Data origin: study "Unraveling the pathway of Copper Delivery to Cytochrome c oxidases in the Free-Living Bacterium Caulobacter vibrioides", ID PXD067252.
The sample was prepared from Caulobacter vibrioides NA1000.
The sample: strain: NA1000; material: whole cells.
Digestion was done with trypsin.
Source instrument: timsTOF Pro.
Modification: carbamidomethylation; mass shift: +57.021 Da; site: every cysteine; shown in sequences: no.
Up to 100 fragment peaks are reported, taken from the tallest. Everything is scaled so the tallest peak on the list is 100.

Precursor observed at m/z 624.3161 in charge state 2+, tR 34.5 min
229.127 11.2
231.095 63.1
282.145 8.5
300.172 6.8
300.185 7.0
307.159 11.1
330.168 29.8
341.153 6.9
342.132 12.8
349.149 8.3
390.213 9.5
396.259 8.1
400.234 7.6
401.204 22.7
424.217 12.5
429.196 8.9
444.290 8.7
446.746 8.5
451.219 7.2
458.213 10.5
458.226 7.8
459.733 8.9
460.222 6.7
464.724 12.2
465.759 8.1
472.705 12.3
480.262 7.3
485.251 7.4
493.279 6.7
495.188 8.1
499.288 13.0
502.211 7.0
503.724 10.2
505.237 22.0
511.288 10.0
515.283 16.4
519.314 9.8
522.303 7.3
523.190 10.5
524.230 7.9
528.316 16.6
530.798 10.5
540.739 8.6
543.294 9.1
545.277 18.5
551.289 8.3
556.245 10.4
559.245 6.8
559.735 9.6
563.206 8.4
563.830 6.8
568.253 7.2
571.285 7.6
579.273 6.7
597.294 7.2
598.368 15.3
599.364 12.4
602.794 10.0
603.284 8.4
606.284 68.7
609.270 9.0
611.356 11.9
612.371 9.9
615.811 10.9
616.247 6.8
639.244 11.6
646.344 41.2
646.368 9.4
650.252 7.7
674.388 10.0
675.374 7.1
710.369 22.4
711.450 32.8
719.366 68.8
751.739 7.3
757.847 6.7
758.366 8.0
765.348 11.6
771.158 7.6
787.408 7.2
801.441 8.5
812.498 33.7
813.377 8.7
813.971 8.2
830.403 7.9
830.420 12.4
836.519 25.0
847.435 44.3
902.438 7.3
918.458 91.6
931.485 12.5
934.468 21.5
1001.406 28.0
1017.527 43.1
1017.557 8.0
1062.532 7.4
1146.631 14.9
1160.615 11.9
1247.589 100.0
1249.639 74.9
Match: TEVAQLTDQSR, 0.99
Modifications: none
Chemical formula: C50H86N16O21
Mass error: +1.8 ppm
Matched intensity: 32%
Backbone bonds with an ion: 7 of 10
From protein: PspA/IM30 family regulatory protein (CCNA_02447, A0A0H3CC43)
Neutral mass: 1246.618 Da
Order not fixed by the main ion series: T1-E2, Q9-R11
Fragment ions: 231.095 b2, 330.168 b3, 390.213 y3, 401.204 b4, 424.217 y7++, 451.219 y8-NH3++, 458.226 internal QLTD, 459.733 y8++, 505.237 y4, 606.284 y5, 615.811 precursor-NH3++, 719.366 y6, 830.403 y7-NH3, 847.435 y7, 918.458 y8, 1017.527 y9